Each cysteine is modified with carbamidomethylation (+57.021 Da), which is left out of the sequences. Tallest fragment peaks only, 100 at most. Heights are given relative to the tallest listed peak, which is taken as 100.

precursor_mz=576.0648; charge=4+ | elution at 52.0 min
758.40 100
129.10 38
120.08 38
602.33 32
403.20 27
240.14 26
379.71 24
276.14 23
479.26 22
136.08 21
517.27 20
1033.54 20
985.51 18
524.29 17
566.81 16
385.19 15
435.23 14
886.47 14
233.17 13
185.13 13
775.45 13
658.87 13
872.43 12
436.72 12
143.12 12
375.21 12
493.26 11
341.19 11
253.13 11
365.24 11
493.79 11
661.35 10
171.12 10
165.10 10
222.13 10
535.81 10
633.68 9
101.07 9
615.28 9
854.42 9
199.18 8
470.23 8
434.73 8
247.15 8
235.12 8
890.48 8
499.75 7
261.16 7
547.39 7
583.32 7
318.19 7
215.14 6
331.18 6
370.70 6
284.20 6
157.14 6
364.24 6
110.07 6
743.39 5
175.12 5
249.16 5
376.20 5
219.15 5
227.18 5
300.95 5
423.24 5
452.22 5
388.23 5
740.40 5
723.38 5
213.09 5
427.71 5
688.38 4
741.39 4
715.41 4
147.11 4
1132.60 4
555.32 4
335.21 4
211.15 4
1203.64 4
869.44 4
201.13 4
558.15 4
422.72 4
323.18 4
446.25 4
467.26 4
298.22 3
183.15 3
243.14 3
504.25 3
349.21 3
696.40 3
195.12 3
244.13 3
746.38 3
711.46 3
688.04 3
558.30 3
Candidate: [-17.0265]-QKYPDKEIIAVFQPHTFTR
Reliability: 0.98
Chemical formula: C108H161N27O29
Precursor error: +15.1 ppm
Cleavages seen: 15 of 18
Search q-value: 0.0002
Precursor neutral mass: 2300.230 Da
Stretches of unproven order: Q1-K2, P4-D5, F17-T18
Assigned peaks:
175.12  y1
423.24  y3
524.29  y4
661.35  y5
331.18  y5++
758.40  y6
379.71  y6++
886.47  y7
1033.54  y8
517.27  y8++
1132.60  y9
566.81  y9++
1203.64  y10
602.33  y10++
658.87  y11++
715.41  y12++
633.68  y16+++
688.04  y17+++
240.14  b2
403.20  b3
615.28  b5
743.39  b6
872.43  b7
436.72  b7++
985.51  b8
493.26  b8++
740.40  y6-H2O
370.70  y6-H2O++
869.44  y7-NH3
434.73  y7-H2O++
435.23  y7-NH3++
222.13  b2-H2O
385.19  b3-H2O
854.42  b7-H2O
427.71  b7-H2O++
375.21  a3
143.12  internal AV-CO
157.14  internal IA-CO
171.12  internal AV
185.13  internal IA
199.18  internal II-CO
213.09  internal PD
215.14  internal EI-CO
219.15  internal VF-CO
227.18  internal II
235.12  internal PH
243.14  internal EI
244.13  internal DK
247.15  internal VF
276.14  internal FQ
284.20  internal IAV
298.22  internal IIA
318.19  internal AVF
341.19  internal PDK
446.25  internal AVFQ
470.23  internal PDKE
504.25  internal KYPD
583.32  internal PDKEI
696.40  internal PDKEII
101.07  Imm-Q
110.07  Imm-H
120.08  Imm-F
136.08  Imm-Y
688.38  y17+++ M+1

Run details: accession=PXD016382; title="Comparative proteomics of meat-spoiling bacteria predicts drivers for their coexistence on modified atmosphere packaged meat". Experimental condition: material: bacterial cells; medium: meat simulation medium; time: exponential growth phase. Digested with trypsin. Acquired on Q Exactive HF-X with HCD.